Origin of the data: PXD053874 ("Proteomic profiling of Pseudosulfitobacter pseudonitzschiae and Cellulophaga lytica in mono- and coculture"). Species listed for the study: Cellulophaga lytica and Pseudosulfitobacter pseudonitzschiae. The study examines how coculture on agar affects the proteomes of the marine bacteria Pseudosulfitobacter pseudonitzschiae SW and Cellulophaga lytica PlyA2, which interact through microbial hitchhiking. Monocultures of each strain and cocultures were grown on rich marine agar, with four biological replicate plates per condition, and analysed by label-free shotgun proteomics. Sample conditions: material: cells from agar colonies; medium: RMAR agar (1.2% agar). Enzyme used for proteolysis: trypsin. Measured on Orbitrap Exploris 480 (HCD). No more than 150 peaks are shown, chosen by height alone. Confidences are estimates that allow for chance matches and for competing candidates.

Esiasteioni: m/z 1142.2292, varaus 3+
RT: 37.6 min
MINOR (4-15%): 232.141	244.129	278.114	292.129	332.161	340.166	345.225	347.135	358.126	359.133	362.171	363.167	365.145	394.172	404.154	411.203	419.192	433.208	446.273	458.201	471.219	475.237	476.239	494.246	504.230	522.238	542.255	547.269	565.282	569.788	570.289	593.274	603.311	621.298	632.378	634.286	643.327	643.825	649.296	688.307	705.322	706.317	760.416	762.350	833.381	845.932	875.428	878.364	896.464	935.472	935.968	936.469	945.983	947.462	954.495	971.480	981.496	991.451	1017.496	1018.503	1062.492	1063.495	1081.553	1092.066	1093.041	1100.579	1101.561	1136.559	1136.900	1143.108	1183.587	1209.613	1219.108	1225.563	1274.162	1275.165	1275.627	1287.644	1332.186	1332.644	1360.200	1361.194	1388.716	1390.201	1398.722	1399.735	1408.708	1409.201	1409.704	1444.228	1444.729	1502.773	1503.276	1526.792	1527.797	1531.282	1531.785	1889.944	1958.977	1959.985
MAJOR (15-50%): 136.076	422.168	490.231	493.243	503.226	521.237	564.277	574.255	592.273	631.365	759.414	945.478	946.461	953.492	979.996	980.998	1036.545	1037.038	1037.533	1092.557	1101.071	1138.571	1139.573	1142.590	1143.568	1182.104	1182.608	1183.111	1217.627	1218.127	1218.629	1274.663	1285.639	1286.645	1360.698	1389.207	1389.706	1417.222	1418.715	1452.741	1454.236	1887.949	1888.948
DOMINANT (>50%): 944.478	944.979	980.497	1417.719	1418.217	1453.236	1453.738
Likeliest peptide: GGYSGVAGGGDIAYQLAPTYQIFGQGHQGQTLGR [99%]
Mods: none; Chemical formula: C151H226N44O48; Cleavages seen: 25 of 33; From protein: TonB-dependent receptor plug (Celly_2339, F0RGV4); Species: Cellulophaga lytica
Ion assignments:
136.08	Y immonium
232.14	y2
244.13	int SGV
278.11	b3
292.13	int YQ
345.23	y3
347.14	b4-H2O
362.17	int PTY
363.17	int AYQ
365.15	b4
394.17	a5
404.15	b5-H2O
422.17	b5
433.21	int APTY
446.27	y4
490.23	int PTYQ
493.24	a6
494.25	a6 13C
503.23	b6-H2O
504.23	b6-H2O 13C
521.24	b6
522.24	b6 13C
564.28	a7
565.28	a7 13C
569.79	y11++
570.29	y11++ 13C
574.26	b7-H2O
592.27	b7
593.27	b7 13C
603.31	int PTYQI
621.30	a8
643.33	y12++
643.83	y12++ 13C
649.30	b8
688.31	b9-H2O
706.32	b9
759.41	y7
760.42	y7 13C
878.36	b11
896.46	y8
935.47	y9-H2O
935.97	y17-NH3++
936.47	y17-NH3++ 13C
944.48	y17++
944.98	y17++ 13C
945.48	y17++ 13C2
945.98	y17++ 13C3
953.49	y9
954.50	y9 13C
971.48	y18-NH3++
980.00	y18++
980.50	y18++ 13C
981.00	y18++ 13C2
981.50	y18++ 13C3
991.45	b12
1036.55	y19++
1037.04	y19++ 13C
1037.53	y19++ 13C2
1062.49	b13
1063.50	b13 13C
1081.55	y10
1092.07	y20-NH3++
1100.58	y20++
1101.07	y20++ 13C
1136.56	parent-NH3+++
1136.90	parent-NH3+++ 13C
1138.57	y11
1139.57	y11 13C
1182.10	y21++
1182.61	y21++ 13C
1183.11	y21++ 13C2
1217.63	y22++
1218.13	y22++ 13C
1218.63	y22++ 13C2
1225.56	b14
1274.16	y23++
1285.64	y12
1286.65	y12 13C
1287.64	y12 13C2
1360.20	y25++
1360.70	y25++ 13C
1361.19	y25++ 13C2
1398.72	y13
1399.74	y13 13C
1408.71	y27-NH3++
1409.20	y27-NH3++ 13C
1409.70	y27-NH3++ 13C2
1417.22	y27++
1444.23	y28-NH3++
1444.73	y28-NH3++ 13C
1452.74	y28++
1526.79	y14
1527.80	y14 13C
1887.95	y17
1888.95	y17 13C
1889.94	y17 13C2
1958.98	y18
1959.99	y18 13C